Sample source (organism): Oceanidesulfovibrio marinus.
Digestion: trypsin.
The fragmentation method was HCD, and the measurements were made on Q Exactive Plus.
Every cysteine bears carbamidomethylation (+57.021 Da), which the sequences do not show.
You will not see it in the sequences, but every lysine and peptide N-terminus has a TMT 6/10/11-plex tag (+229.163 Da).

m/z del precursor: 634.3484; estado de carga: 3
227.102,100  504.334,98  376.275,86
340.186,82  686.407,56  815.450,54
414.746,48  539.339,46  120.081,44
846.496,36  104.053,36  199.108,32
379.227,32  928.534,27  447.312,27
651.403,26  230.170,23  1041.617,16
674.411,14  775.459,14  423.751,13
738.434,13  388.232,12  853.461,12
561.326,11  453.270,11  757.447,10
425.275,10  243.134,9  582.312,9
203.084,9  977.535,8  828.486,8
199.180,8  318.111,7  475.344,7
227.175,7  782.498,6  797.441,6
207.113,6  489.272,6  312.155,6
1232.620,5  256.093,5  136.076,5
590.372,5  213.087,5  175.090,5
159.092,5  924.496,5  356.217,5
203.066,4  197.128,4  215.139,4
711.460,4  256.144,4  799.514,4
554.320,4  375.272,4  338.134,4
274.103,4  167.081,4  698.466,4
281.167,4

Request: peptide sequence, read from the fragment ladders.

Neutral precursor mass: 1900.023 Da, from m/z 634.3484 at charge 3+.

The y ions, taken from the C-terminus, build up from water plus a proton (19.018):
y1 376.275: +357.257 = K(+229.16)
y2 447.312: +71.037 = A
y3 504.334: +57.022 = G
y4 651.403: +147.069 = F
y5 738.434: +87.031 = S
y6 853.461: +115.027 = D
y7 924.496: +71.035 = A
The gap from the last y ion to the whole peptide (MH+) is 976.53, which corresponds to unidentified residues

From the N-terminus, the b series, with one proton (1.007) as its origin:
b? 561.326: +560.319 = unidentified residues
b? 674.411: +113.085 = L/I
b? 775.459: +101.048 = T
b? 846.496: +71.037 = A
b? 977.535: +131.039 = M

Putting the steps together: [560.319]LTAMADSFGAK. This is not a full sequence. I and L are not distinguished.

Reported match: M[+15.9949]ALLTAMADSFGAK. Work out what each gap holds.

[+229.1629]-M[+15.9949]AL weighs 560.320, for the gap of 560.319.
Total: 1900.020 Da calculated, 1900.023 Da from the precursor.

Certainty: 99%
Peak assignments: 104.05 -> immonium M, 120.08 -> immonium F, 230.17 -> intact tag, 256.09 -> int(ADS-H2O), 274.10 -> int(ADS), 318.11 -> int(MAD), 376.28 -> y1, 447.31 -> y2, 504.33 -> y3, 561.33 -> b3, 651.40 -> y4, 674.41 -> b4, 711.46 -> b5-CH4SO, 738.43 -> y5, 757.45 -> b5-H2O, 775.46 -> b5, 782.50 -> b6-CH4SO, 828.49 -> b6-H2O, 846.50 -> b6, 853.46 -> y6, 924.50 -> y7, 977.54 -> b7, 1232.62 -> b10-H2O